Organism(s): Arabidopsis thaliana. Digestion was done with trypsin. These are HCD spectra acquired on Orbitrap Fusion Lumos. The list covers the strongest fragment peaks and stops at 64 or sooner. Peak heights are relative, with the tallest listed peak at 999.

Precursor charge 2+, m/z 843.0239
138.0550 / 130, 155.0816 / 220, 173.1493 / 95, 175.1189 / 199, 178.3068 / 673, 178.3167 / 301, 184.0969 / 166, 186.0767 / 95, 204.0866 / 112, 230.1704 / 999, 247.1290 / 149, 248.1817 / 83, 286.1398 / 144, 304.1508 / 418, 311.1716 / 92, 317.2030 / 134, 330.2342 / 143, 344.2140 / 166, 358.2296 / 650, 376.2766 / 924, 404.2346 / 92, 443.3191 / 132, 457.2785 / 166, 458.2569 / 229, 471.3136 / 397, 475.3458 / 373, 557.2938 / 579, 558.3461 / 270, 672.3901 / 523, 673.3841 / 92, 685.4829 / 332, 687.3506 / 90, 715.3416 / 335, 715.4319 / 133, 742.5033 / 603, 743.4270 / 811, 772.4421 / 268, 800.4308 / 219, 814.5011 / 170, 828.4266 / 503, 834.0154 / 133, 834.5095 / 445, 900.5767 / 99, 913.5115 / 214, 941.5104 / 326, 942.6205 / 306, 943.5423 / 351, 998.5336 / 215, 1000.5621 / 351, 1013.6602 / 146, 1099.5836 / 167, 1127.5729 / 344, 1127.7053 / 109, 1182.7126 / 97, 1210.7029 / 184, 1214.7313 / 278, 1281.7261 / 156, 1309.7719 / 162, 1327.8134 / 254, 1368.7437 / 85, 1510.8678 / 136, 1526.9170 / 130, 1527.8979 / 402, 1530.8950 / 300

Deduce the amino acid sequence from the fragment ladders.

The precursor m/z of 843.0239 at charge 2+ translates to a neutral mass of 1684.033 Da.

y ladder (C-terminus first), start = water + proton (19.018):
y1 376.2766: +357.2588 = K(+229.16)
y2 475.3458: +99.0692 = V
y4 685.4829: +210.1371 = a gap that fits L/I + P (order open)
y5 742.5033: +57.0204 = G
y7 942.6205: +200.1172 = a gap that fits L/I + S, or T + V (order open)
y8 1013.6602: +71.0397 = A
y9 1127.7053: +114.0451 = N
y10 1214.7313: +87.0260 = S
y11 1327.8134: +113.0821 = L/I
Mass difference, last y ion to MH+: 357.23 = Q with the terminal +229.16

The b ions, taken from the N-terminus, build up from a proton (1.007):
b1 358.2296: +357.2223 = Q with the terminal +229.16
b2 471.3136: +113.0840 = L/I
b3 558.3461: +87.0325 = S
b4 672.3901: +114.0440 = N
b5 743.4270: +71.0369 = A
b7 943.5423: +200.1153 = a gap that fits L/I + S, or T + V (order open)
b8 1000.5621: +57.0198 = G
b10 1210.7029: +210.1408 = a gap that fits L/I + P (order open)
b11 1309.7719: +99.0690 = V
The whole peptide (MH+ - H2O) lies 357.26 above the last b ion, matching K(+229.16)

That gives [+229.1629]-QLSNA[gap 200.1153]G[gap 210.1408]VK[+229.1629]; these steps do not settle the rest. L stands for leucine or isoleucine, which have the same mass.

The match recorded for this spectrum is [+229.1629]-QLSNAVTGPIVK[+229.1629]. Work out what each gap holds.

- VT: calculated 200.116, observed 200.1153
- PI: calculated 210.137, observed 210.1408
Whole peptide: calculated 1684.029 Da, measured 1684.033.

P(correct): 0.99
Interpreted peaks: 376.2766: y1, 475.3458: y2, 685.4829: y4, 742.5033: y5, 942.6205: y7, 1013.6602: y8, 1127.7053: y9, 1214.7313: y10, 1327.8134: y11, 358.2296: b1, 471.3136: b2, 558.3461: b3, 672.3901: b4, 743.4270: b5, 943.5423: b7, 1000.5621: b8, 1210.7029: b10, 1309.7719: b11, 330.2342: a1, 443.3191: a2, 715.4319: a5, 1182.7126: a10, 834.0154: precursor-H2O^2+, 834.5095: precursor-NH3^2+, 155.0816: internal-GP, 230.1704: intact tag